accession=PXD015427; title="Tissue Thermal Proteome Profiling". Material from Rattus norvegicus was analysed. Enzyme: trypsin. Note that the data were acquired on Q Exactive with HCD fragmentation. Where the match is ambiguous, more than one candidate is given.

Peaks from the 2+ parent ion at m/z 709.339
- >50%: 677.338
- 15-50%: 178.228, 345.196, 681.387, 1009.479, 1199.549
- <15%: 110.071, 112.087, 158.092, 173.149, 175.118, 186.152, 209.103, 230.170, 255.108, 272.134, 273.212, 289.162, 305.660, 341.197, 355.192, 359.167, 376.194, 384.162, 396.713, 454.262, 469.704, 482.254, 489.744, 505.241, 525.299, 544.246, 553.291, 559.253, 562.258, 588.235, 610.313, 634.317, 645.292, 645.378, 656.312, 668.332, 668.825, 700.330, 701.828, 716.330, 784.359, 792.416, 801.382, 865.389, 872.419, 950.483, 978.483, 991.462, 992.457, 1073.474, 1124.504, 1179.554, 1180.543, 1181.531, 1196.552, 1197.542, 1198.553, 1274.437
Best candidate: [TMT6plex]-DHAGVM[Oxidation]GESNR
Estimated confidence: near certain, 99%
Modified residues: a TMT 6/10/11-plex tag on the N-terminus and oxidation on M6
Formula: C53[13C]4H93N18[15N]O21S
Monoisotopic mass: 1416.6619 Da
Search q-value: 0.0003
Source protein: Rap1 GTPase-GDP dissociation stimulator 1 (Rap1gds1, A0A0G2K1D2)
Residues whose order the peaks leave open: none
Fragment annotation: 110.07 (H immonium), 112.09 (R-NH3 immonium), 158.09 (y1-NH3), 175.12 (y1), 230.17 (cleaved tag), 272.13 (y2-NH3), 289.16 (y2), 345.20 (b1), 355.19 (b5(2+)), 359.17 (y3-NH3), 376.19 (y3), 454.26 (a2), 482.25 (b2), 505.24 (y4), 525.30 (a3), 544.25 (y5-H2O), 553.29 (b3), 562.26 (y5), 610.31 (b4), 645.29 (y6-CH4SO), 677.34 (p-CH4SO(2+)), 700.33 (p-H2O(2+)), 792.42 (b6-CH4SO), 801.38 (y8-CH4SO), 865.39 (y8), 872.42 (y9-CH4SO), 978.48 (b8-CH4SO), 1009.48 (y10-CH4SO), 1073.47 (y10), 1179.55 (b10-CH4SO)